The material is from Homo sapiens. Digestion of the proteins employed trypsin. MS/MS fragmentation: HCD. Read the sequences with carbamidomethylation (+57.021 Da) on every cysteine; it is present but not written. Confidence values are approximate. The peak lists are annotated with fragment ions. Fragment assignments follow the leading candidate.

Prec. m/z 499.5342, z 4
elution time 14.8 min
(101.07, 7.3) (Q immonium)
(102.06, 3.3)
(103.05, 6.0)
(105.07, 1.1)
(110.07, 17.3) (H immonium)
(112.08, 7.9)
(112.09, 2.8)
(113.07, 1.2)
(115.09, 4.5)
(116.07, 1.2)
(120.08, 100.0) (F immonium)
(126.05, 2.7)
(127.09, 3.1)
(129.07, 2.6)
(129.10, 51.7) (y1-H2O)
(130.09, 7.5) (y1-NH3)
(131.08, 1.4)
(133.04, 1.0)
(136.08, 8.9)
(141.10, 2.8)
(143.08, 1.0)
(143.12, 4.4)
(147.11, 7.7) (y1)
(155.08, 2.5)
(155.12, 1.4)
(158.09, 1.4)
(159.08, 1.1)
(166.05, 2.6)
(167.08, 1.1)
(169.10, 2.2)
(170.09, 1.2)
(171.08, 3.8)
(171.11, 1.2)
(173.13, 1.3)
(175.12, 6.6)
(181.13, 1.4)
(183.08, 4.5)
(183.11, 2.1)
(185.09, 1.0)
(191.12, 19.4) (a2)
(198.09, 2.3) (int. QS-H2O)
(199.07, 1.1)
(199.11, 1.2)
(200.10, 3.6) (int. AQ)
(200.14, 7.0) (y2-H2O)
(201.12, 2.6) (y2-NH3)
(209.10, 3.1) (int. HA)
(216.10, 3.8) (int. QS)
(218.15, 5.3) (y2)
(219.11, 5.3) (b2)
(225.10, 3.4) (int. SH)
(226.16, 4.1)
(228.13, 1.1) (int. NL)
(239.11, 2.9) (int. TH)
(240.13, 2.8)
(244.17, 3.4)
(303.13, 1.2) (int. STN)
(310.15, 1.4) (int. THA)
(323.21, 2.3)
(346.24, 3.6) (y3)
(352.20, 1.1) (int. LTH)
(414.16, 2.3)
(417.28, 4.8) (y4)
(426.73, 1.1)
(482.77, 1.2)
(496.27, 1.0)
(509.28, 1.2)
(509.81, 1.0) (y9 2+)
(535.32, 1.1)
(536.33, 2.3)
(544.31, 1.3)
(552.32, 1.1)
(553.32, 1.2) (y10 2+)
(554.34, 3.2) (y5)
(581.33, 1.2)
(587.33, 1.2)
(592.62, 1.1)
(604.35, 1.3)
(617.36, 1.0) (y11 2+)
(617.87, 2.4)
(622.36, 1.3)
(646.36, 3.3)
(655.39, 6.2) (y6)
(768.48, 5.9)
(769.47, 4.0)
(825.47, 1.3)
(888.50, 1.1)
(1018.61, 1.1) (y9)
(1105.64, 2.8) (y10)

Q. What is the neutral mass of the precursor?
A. In daltons, 1994.108, from (m/z − 1.00728) × 4.

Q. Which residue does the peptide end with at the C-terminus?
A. It is lysine (K).

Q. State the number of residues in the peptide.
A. 18 amino acid residues.

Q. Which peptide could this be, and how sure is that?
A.
1. FAQSTNLKSHILTHAKAK 0.99

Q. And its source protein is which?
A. Transcriptional repressor protein YY1 (YY1, P25490), residues 394 to 411.

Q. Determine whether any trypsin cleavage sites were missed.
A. 2 in total, after K8 and K16.